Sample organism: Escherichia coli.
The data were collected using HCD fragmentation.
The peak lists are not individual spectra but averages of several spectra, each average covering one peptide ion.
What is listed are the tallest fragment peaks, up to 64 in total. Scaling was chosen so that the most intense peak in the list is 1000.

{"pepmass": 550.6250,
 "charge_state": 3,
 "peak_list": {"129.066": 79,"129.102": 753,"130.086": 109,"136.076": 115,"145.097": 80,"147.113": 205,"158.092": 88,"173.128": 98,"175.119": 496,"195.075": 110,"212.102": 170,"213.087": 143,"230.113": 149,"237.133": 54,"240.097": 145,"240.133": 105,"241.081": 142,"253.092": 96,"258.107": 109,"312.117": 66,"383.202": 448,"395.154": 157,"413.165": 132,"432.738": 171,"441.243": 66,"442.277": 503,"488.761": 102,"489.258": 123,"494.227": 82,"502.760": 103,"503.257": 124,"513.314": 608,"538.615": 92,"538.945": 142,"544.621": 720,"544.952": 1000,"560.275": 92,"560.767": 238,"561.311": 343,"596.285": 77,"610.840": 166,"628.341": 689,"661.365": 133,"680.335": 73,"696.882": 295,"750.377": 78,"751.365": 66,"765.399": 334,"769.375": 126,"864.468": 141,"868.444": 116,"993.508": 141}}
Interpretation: QEATVKEVHDAPAVR
Conf.: confident, 99%
Could also be: none in contention
Explained intensity: 75% | Bond coverage: 11 of 14 | Residues whose order the peaks leave open: Q1-E2, P12-V14
Peak annotations:
158.092 → y1-NH3
175.119 → y1
230.113 → a2
237.133 → int(VH)
240.097 → b2-H2O
240.133 → int(APA)
241.081 → b2-NH3
253.092 → int(HD)
258.107 → b2
312.117 → b3-NH3
383.202 → y7^2+
413.165 → b4-NH3
432.738 → y8^2+
441.243 → y12^3+
442.277 → y4
502.760 → b9-H2O^2+
503.257 → b9-NH3^2+
513.314 → y5
544.621 → precursor-H2O^3+
544.952 → precursor-NH3^3+
560.275 → b10-H2O^2+
560.767 → b10-NH3^2+
561.311 → y10^2+
596.285 → b11-NH3^2+
610.840 → y11^2+
628.341 → y6
661.365 → y12^2+
680.335 → b13-NH3^2+
696.882 → y13^2+
765.399 → y7
769.375 → b7-NH3
864.468 → y8
868.444 → b8-NH3
993.508 → y9